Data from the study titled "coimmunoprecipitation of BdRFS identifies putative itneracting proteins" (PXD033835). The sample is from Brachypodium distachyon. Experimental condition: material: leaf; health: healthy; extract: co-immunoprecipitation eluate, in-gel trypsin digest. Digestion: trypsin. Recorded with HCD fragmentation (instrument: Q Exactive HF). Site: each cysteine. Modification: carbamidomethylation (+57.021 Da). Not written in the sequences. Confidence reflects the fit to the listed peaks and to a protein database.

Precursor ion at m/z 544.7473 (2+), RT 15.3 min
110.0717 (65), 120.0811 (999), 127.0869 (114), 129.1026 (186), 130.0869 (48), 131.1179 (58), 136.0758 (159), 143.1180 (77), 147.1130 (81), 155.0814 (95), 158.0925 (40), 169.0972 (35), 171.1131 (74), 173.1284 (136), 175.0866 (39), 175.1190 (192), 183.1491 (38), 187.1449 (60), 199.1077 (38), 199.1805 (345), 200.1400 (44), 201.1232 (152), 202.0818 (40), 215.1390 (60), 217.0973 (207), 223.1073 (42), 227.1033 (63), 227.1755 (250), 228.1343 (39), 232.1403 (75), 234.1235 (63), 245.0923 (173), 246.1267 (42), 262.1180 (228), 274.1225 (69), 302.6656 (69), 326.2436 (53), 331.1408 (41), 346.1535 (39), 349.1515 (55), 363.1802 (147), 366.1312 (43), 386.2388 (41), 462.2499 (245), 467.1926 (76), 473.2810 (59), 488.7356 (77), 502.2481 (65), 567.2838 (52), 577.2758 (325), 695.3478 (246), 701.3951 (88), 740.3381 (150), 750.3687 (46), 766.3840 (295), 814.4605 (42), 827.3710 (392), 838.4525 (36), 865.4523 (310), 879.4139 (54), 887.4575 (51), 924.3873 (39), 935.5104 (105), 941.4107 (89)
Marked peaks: 175.12: y_1 | 232.14: y_2 | 363.18: y_3 | 462.25: y_4 | 577.28: y_5 | 740.34: y_6 | 827.37: y_7 | 941.41: y_8 | 262.12: b_2 | 349.15: b_3 | 158.09: y_1-17 | 346.15: y_3-17 | 924.39: y_8-17 | 245.09: b_2-17 | 331.14: b_3-18 | 234.12: a_2 | 202.08: int(NS) | 366.13: int(SYD) | 120.08: imm(F) | 136.08: imm(Y)
Proposed peptide: FNSYDVMGR
Estimated probability: 0.99
PTMs: none; Intensity explained: 46%; Cleavages seen: 8 of 8; Protein match: RRM domain-containing protein (LOC100835994, I1J161); Position in protein: 140-148; Taxon: Brachypodium distachyon; Residues the ladder does not order: none